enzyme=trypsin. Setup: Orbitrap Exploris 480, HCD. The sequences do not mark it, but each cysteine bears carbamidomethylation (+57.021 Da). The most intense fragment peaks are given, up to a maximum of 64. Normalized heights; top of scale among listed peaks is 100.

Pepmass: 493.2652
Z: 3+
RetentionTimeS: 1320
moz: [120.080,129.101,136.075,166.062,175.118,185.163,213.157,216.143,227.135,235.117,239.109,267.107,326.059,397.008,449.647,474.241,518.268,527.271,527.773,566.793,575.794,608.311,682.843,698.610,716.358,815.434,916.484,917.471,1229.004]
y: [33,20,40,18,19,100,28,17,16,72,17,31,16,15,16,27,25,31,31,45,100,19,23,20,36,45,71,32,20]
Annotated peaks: 175.118 = y1, 474.241 = y4, 716.358 = y6, 815.434 = y7, 916.484 = y8, 527.271 = y9^2, 575.794 = y10^2, 682.843 = y12^2, 213.157 = b2, 518.268 = y9-H2O^2, 566.793 = y10-H2O^2, 185.163 = a2, 235.117 = PH internal, 527.773 = y9^2+i
Assignment: IVDPHTVEINGQR [very high, 99%]
PTMs: none | Intensity explained: 66% | Bond coverage: 9 of 12 | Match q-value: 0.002 | Precursor neutral mass: 1476.774 Da